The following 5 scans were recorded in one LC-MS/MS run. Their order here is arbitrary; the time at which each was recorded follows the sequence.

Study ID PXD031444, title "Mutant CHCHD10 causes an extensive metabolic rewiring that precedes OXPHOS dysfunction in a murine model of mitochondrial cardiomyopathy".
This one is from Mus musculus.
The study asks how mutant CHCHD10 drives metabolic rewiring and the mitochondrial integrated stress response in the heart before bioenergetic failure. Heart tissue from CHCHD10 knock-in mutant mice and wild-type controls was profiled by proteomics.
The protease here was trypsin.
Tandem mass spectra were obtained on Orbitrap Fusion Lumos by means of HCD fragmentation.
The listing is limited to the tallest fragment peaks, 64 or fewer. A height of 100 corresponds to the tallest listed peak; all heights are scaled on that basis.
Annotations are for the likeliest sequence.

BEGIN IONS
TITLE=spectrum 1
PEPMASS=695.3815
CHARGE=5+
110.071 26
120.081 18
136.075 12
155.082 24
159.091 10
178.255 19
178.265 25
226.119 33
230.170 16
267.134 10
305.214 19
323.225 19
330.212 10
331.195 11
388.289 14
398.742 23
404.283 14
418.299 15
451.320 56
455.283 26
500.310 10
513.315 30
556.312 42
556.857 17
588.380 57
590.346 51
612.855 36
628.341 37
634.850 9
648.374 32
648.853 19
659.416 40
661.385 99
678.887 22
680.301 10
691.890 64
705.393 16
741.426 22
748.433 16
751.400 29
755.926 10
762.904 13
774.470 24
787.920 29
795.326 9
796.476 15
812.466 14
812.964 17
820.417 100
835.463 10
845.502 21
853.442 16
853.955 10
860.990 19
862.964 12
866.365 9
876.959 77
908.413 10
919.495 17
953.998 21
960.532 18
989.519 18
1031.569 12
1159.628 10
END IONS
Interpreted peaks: 451.32 [y1]; 588.38 [y2]; 659.42 [y3]; 330.21 [y3++]; 796.48 [y4]; 398.74 [y4++]; 455.28 [y5++]; 556.31 [y7++]; 612.86 [y8++]; 648.37 [y9++]; 691.89 [y10++]; 748.43 [y11++]; 812.47 [y13++]; 860.99 [y14++]; 404.28 [b1]; 590.35 [b3]; 661.39 [b4]; 774.47 [b5]; 845.50 [b6]; 960.53 [b7]; 1031.57 [b8]; 1159.63 [b10]; 648.85 [b11++]; 705.39 [b12++]; 762.90 [b13++]; 820.42 [b14++]; 876.96 [b15++]; 954.00 [b17++]; 989.52 [b18++]; 155.08 [internal-PG]; 226.12 [internal-PGA]; 110.07 [immonium H]; 305.21 [intact tag]; 812.96 [y13++ iso1]
Peptide matches:
* (tmtpro)-VADALAN(deam)AAGHLDDLPGALSALSDLHAHK(tmtpro): 0.99
Elution time: 94.9 minutes

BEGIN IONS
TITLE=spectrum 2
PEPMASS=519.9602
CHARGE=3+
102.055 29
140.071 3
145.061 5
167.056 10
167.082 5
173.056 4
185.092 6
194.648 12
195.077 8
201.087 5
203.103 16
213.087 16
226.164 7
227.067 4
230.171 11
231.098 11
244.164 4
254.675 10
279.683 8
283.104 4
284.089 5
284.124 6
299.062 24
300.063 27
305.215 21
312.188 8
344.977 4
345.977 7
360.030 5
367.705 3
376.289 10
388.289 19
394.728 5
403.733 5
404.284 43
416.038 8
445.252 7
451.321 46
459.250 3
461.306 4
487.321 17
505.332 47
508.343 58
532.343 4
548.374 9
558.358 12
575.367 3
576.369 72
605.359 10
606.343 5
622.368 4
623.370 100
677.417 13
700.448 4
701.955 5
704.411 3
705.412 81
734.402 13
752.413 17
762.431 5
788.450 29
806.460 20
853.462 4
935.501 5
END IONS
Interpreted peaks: 451.32 [y1]; 226.16 [y1++]; 508.34 [y2]; 254.68 [y2++]; 623.37 [y3]; 312.19 [y3++]; 752.41 [y4]; 853.46 [y5]; 404.28 [b1]; 505.33 [b2]; 576.37 [b3]; 705.41 [b4]; 806.46 [b5]; 935.50 [b6]; 605.36 [y3-H2O]; 606.34 [y3-NH3]; 734.40 [y4-H2O]; 367.71 [y4-H2O++]; 487.32 [b2-H2O]; 558.36 [b3-H2O]; 788.45 [b5-H2O]; 376.29 [a1]; 548.37 [a3]; 677.42 [a4]; 145.06 [internal-N(deam)G-CO]; 173.06 [internal-N(deam)G]; 201.09 [internal-AE]; 203.10 [internal-ET-CO]; 213.09 [internal-ET-H2O]; 231.10 [internal-ET]; 102.06 [immonium E]; 305.22 [intact tag]
Peptide matches:
* (tmtpro)-VTAETEN(deam)GK(tmtpro): 0.99
Elution time: 25.1 minutes

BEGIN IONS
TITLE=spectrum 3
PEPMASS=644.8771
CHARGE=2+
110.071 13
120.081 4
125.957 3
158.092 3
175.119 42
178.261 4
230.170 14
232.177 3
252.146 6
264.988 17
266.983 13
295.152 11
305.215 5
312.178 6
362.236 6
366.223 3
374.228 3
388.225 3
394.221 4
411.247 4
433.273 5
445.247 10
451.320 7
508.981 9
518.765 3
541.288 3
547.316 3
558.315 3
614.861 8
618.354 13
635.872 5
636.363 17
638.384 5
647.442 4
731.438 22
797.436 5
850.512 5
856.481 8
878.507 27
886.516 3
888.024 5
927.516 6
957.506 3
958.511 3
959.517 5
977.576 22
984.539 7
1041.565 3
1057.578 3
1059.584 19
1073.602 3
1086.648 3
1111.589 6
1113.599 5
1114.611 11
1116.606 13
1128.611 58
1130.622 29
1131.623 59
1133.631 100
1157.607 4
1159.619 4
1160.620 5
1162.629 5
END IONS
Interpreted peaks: 175.12 [y1]; 312.18 [y2]; 411.25 [y3]; 558.32 [y4]; 856.48 [y8]; 927.52 [y9]; 362.24 [b1]; 433.27 [b2]; 547.32 [b4]; 618.35 [b5]; 731.44 [b6]; 878.51 [b7]; 977.58 [b8]; 158.09 [y1-NH3]; 295.15 [y2-NH3]; 394.22 [y3-NH3]; 541.29 [y4-NH3]; 850.51 [a7]; 635.87 [precursor-H2O++]; 636.36 [precursor-NH3++]; 110.07 [immonium H]; 120.08 [immonium F]; 305.22 [intact tag]
Peptide matches:
* (tmtpro)-GAGGALFVHR: 0.99
Elution time: 32.5 minutes

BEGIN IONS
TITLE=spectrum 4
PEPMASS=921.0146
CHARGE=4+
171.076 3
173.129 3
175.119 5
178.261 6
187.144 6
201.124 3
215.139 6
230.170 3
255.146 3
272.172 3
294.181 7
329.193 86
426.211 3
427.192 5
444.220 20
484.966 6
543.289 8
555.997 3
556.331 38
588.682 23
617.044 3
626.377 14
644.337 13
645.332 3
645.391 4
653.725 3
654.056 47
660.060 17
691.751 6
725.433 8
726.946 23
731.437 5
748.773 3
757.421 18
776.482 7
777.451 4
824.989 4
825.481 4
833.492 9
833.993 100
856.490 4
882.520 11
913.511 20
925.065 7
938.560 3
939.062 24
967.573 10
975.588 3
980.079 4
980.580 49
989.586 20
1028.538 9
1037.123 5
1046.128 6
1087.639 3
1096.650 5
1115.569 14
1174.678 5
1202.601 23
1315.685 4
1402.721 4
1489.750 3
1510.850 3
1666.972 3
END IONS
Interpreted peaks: 175.12 [y1]; 272.17 [y2]; 329.19 [y3]; 444.22 [y4]; 543.29 [y5]; 644.34 [y6]; 757.42 [y7]; 856.49 [y8]; 913.51 [y9]; 1028.54 [y10]; 1115.57 [y11]; 1202.60 [y12]; 1315.69 [y13]; 1402.72 [y14]; 1489.75 [y15]; 726.95 [b7++]; 484.97 [b7+++]; 776.48 [b8++]; 1666.97 [b9]; 833.99 [b9++]; 556.33 [b9+++]; 882.52 [b10++]; 588.68 [b10+++]; 939.06 [b11++]; 626.38 [b11+++]; 989.59 [b12++]; 660.06 [b12+++]; 1046.13 [b13++]; 1096.65 [b14++]; 731.44 [b14+++]; 255.15 [y2-NH3]; 426.21 [y4-H2O]; 427.19 [y4-NH3]; 824.99 [b9-H2O++]; 825.48 [b9-NH3++]; 980.58 [b12-H2O++]; 1037.12 [b13-H2O++]; 1087.64 [b14-H2O++]; 1174.68 [b16-H2O++]; 1510.85 [b23-NH3++]; 173.13 [internal-SL-CO]; 187.14 [internal-LT-CO]; 201.12 [internal-SL]; 215.14 [internal-LT]
Peptide matches:
* (tmtpro)-K(tmtpro)YRIPADVDPLTITSSLSSDGVLTVN(deam)GPR: 0.99
Elution time: 91.1 minutes

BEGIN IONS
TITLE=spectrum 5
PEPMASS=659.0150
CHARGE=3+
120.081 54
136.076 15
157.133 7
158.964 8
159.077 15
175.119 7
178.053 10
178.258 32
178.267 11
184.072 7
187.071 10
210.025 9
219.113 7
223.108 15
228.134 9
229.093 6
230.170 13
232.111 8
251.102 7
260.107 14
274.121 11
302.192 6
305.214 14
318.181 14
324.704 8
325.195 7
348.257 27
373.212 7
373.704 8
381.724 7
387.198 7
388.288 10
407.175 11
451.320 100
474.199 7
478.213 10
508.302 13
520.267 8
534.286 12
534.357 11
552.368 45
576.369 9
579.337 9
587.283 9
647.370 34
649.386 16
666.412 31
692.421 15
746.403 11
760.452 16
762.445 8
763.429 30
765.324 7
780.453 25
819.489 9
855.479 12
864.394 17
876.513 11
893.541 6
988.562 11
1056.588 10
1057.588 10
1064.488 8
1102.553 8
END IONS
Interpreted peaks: 451.32 [y1]; 552.37 [y2]; 666.41 [y3]; 780.45 [y4]; 893.54 [y5]; 159.08 [b2]; 765.32 [b7]; 864.39 [b8]; 534.36 [y2-H2O]; 649.39 [y3-NH3]; 324.70 [y3-H2O++]; 325.20 [y3-NH3++]; 762.45 [y4-H2O]; 763.43 [y4-NH3]; 381.72 [y4-H2O++]; 876.51 [y5-NH3]; 474.20 [b5-H2O]; 587.28 [b6-H2O]; 1064.49 [b10-H2O]; 187.07 [internal-GE]; 219.11 [internal-FA]; 228.13 [internal-IN]; 229.09 [internal-NN]; 232.11 [internal-C(cam)V-CO]; 260.11 [internal-C(cam)V]; 274.12 [internal-LC(cam)]; 318.18 [internal-GFL]; 407.18 [internal-C(cam)VF]; 478.21 [internal-GFLC(cam)]; 120.08 [immonium F]; 305.21 [intact tag]
Peptide matches:
* TGEGFLC(cam)VFAINNTK(tmtpro): 0.99
Elution time: 88.0 minutes